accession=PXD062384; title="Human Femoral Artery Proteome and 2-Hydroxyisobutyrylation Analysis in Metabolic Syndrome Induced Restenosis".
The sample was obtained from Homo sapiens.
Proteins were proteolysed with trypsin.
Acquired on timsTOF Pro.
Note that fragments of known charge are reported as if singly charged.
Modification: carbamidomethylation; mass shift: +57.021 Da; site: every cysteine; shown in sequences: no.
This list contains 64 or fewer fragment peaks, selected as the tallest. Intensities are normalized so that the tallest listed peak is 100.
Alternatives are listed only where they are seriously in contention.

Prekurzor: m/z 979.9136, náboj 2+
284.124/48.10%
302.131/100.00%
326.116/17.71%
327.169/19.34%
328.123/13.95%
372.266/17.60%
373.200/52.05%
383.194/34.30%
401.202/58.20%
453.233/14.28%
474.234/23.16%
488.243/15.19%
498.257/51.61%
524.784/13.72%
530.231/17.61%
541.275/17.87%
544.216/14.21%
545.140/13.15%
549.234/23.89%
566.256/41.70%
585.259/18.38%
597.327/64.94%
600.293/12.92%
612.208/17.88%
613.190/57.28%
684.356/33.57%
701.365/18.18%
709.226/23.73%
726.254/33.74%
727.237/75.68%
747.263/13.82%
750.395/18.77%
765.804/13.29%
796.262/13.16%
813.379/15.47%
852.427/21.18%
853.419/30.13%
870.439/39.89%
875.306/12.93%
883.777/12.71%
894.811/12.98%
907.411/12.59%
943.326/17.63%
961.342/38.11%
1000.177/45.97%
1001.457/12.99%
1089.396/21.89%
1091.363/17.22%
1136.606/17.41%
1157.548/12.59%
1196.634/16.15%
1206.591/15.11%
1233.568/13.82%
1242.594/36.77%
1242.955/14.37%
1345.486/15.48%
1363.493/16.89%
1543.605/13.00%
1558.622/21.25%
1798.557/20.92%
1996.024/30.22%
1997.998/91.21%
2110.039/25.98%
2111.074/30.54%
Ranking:
1. ATEVPVSWESFNNGDCF: high
Chemical formula: C86H119N21O30S; Error: -1.3 ppm; Share of listed intensity explained: 37%; Bonds covered: 9 of 16; Residues the ladder does not order: A1-E3, E9-F11, N13-D15, C16-F17
Ion assignments:
284.124/48.10% = b3-H2O
302.131/100.00% = b3
326.116/17.71% = y2
327.169/19.34% = ?
328.123/13.95% = ?
372.266/17.60% = ?
373.200/52.05% = ?
383.194/34.30% = b4-H2O
401.202/58.20% = b4
453.233/14.28% = ?
474.234/23.16% = ?
488.243/15.19% = ?
498.257/51.61% = b5
524.784/13.72% = ?
530.231/17.61% = ?
541.275/17.87% = ?
544.216/14.21% = ?
545.140/13.15% = ?
549.234/23.89% = ?
566.256/41.70% = ?
585.259/18.38% = ?
597.327/64.94% = b6
600.293/12.92% = ?
612.208/17.88% = y5
613.190/57.28% = ?
684.356/33.57% = b7
701.365/18.18% = ?
709.226/23.73% = y6-NH3
726.254/33.74% = y6
727.237/75.68% = ?
747.263/13.82% = ?
750.395/18.77% = ?
765.804/13.29% = ?
796.262/13.16% = ?
813.379/15.47% = ?
852.427/21.18% = b8-H2O
853.419/30.13% = ?
870.439/39.89% = b8
875.306/12.93% = ?
883.777/12.71% = ?
894.811/12.98% = ?
907.411/12.59% = ?
943.326/17.63% = y8-NH3
961.342/38.11% = ?
1000.177/45.97% = ?
1001.457/12.99% = ?
1089.396/21.89% = y9
1091.363/17.22% = ?
1136.606/17.41% = ?
1157.548/12.59% = ?
1196.634/16.15% = ?
1206.591/15.11% = ?
1233.568/13.82% = b11
1242.594/36.77% = ?
1242.955/14.37% = ?
1345.486/15.48% = y11-NH3
1363.493/16.89% = ?
1543.605/13.00% = ?
1558.622/21.25% = y13
1798.557/20.92% = ?
1996.024/30.22% = ?
1997.998/91.21% = ?
2110.039/25.98% = ?
2111.074/30.54% = ?